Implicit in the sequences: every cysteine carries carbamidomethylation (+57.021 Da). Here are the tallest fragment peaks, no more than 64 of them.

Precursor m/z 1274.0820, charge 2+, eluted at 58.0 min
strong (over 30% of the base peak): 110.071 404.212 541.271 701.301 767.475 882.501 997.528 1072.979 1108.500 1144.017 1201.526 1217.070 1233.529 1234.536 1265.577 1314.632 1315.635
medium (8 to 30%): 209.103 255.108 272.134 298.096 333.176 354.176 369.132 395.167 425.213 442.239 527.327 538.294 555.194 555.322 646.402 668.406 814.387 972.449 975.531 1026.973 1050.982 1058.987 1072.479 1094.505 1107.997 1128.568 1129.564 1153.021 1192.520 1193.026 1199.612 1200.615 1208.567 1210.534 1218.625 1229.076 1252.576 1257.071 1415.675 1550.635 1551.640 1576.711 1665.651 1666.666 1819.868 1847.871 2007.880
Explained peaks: [(333.176, "y3 +ADK"), (404.212, "y4 +A"), (541.271, "y5 +H"), (701.301, "y6 +C"), (814.387, "y7 +I"), (972.449, "y9 +GT"), (1233.529, "y11 +TC"), (1550.635, "y14 +MAD"), (1665.651, "y15 +D"), (272.134, "b2 +DR"), (442.239, "b4 +VA"), (555.322, "b5 +I"), (668.406, "b6 +L"), (767.475, "b7 +V"), (882.501, "b8 +D"), (997.528, "b9 +D"), (1128.568, "b10 +M"), (1199.612, "b11 +A"), (1314.632, "b12 +D"), (1415.675, "b13 +T"), (1072.479, "b19++"), (1107.997, "b20++ +A"), (255.108, "b2-NH3"), (354.176, "b3-NH3"), (425.213, "b4-NH3"), (538.294, "b5-NH3"), (1192.520, "b22-NH3++"), (527.327, "a5"), (1265.577, "p-NH3++"), (209.103, "HA internal"), (298.096, "CH internal"), (369.132, "CHA internal"), (395.167, "HAAD internal"), (110.071, "H immonium"), (1129.564, "b10 iso1"), (1193.026, "b22-NH3++ iso1"), (1200.615, "b11 iso1"), (1234.536, "y11 iso1"), (1315.635, "b12 iso1"), (1551.640, "y14 iso1")]
Assignment: DRVAILVDDMADTCGTICHAADK (99%)
Modifications: only the fixed ones
Elemental formula: C103H171N31O38S3
Theoretical neutral mass: 2546.1563 Da
Residues whose order the peaks leave open: D1-R2, V3-A4, G15-T16, A21-K23

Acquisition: The sample was taken from Homo sapiens. Sample details: strain: HEK293; material: cells; extract: total proteome; method: SILAC labelling; fraction: 03. Enzymatic digestion was performed using trypsin. MS2 fragmentation method: HCD.